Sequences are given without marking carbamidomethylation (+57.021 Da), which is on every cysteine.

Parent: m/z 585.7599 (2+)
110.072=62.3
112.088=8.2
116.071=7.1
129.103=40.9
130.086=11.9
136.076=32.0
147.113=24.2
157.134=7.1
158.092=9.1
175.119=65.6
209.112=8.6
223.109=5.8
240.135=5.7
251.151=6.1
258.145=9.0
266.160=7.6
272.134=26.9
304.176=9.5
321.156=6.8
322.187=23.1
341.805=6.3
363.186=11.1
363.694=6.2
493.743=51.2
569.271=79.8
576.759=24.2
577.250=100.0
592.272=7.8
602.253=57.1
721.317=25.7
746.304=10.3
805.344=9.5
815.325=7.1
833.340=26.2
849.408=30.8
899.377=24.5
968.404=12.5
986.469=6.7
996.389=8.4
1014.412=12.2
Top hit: RDSQDGSSYR (very high, 99%)
Modifications: none
Formula: C45H71N17O20
Matched intensity: 58%
Bonds covered: 6 of 9
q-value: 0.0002
Protein match: LIM and SH3 domain protein 1 (LASP1, Q14847)
Position in protein: 144-153
Taxon: Homo sapiens
Order taken from the database: S3-D5, G6-S7
Fragment ions: 112.09 [imm R-NH3], 136.08 [imm Y], 158.09 [y1-NH3], 175.12 [y1], 272.13 [b2], 321.16 [y2-NH3], 569.27 [y5], 576.76 [prec-H2O^2], 577.25 [prec-NH3^2], 602.25 [b5], 746.30 [b7], 805.34 [a8], 815.33 [b8-H2O], 833.34 [b8], 899.38 [y8], 968.40 [a9], 996.39 [b9], 1014.41 [y9]

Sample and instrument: The biological source of the sample is Homo sapiens. Experimental condition: run type: fraction series; material: kidney cortex biopsy, pooled; fraction: gel slice 16. enzyme=trypsin. Instrument used: Q Exactive HF.